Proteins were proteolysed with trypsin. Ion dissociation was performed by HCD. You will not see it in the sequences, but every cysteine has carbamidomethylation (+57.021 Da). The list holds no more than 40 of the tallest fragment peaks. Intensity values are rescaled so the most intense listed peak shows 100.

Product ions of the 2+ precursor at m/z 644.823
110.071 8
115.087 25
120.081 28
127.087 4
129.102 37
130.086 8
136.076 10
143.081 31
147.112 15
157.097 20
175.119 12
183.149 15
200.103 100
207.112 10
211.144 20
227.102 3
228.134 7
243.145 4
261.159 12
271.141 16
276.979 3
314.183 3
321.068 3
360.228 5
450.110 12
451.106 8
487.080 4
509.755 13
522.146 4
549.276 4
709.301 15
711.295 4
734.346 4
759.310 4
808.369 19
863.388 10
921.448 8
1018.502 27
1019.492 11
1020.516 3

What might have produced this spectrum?
[+43.0058]-VGAPLVCCEIK, probability 99%

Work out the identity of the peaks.
  115.087 a1
  129.102 y1-H2O
  130.086 y1-NH3
  143.081 b1
  147.112 y1
  183.149 internal-PL-CO
  200.103 b2
  211.144 internal-PL
  243.145 a3
  271.141 b3
  321.068 internal-CC
  450.110 internal-CCE
  509.755 y8²⁺
  549.276 y4
  709.301 y5
  808.369 y6
  921.448 y7
  1018.502 y8

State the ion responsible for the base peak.
The m/z 200.103 peak is b2, meaning the first 2 residues (VG), charge 1+.

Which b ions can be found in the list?
b1, b2 and b3.

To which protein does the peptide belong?
Fatty acid CoA ligase Acsl3 (ACSL3, O95573), residues 497 to 507.

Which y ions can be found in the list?
y1, y4, y5, y6, y7 and y8.